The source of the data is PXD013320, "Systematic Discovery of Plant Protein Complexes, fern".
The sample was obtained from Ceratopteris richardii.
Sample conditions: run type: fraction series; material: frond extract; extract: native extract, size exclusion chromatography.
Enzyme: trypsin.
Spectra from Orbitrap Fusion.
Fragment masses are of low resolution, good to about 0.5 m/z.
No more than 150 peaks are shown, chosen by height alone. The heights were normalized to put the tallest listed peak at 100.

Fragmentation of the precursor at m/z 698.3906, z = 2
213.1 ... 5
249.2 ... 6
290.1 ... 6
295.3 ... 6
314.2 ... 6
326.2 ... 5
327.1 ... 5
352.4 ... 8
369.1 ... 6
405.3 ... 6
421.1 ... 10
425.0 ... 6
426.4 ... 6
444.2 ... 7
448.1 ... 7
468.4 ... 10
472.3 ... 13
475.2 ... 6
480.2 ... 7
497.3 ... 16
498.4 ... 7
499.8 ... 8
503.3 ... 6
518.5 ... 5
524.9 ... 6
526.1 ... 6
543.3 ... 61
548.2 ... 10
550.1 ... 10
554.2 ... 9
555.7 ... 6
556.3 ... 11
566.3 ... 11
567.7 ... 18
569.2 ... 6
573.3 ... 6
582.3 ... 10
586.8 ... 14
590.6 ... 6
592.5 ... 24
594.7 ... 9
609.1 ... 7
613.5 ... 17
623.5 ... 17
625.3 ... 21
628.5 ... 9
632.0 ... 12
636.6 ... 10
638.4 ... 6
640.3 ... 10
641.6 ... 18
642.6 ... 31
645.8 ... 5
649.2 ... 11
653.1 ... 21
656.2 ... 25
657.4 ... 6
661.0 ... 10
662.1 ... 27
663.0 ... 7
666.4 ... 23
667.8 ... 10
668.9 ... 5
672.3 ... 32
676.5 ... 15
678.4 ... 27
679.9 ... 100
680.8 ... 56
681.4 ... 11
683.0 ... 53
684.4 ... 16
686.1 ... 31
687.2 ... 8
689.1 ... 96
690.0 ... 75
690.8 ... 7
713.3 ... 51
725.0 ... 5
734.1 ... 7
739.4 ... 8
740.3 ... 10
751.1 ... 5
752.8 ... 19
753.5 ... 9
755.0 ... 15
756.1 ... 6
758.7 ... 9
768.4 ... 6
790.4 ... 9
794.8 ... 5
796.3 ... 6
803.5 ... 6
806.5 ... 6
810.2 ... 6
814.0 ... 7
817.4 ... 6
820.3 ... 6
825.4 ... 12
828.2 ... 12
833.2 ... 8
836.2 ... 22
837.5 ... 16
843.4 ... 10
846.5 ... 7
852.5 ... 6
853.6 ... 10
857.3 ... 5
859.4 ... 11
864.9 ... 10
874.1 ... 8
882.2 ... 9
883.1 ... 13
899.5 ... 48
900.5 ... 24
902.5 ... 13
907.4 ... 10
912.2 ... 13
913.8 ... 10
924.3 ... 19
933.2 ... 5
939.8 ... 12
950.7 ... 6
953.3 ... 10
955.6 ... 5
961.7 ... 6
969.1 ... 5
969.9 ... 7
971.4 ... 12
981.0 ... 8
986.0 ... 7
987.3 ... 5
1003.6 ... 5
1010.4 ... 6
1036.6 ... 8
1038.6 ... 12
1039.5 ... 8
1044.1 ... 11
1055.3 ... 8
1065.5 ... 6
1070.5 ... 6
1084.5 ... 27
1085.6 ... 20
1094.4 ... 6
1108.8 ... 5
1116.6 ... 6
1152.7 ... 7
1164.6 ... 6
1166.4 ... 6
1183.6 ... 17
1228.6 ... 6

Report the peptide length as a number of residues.
Its length is 13 residues.

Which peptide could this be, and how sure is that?
- VLVNAWGIANNPK, near certain

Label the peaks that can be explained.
[(213.1, "b(2)"), (472.3, "y(4)"), (480.2, "b(5)-NH3"), (497.3, "b(5)"), (498.4, "b(5) isotope"), (543.3, "y(5)"), (592.5, "y(11)++"), (656.2, "y(6)"), (689.1, "parent-H2O++"), (713.3, "y(7)"), (740.3, "b(7)"), (899.5, "y(8)"), (900.5, "y(8) isotope"), (907.4, "b(9)-NH3"), (924.3, "b(9)"), (1038.6, "b(10)"), (1039.5, "b(10) isotope"), (1084.5, "y(10)"), (1085.6, "y(10) isotope"), (1152.7, "b(11)"), (1183.6, "y(11)")]

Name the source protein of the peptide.
trans-cinnamate 4-monooxygenase (KP509_14G080000, A0A8T2T9K2), residues 401 to 413.

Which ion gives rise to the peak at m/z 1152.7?
You are looking at b(11) at m/z 1152.7, which corresponds to the first 11 residues (VLVNAWGIANN), charge 1+.

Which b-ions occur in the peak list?
b2, b5, b7, b9, b10 and b11.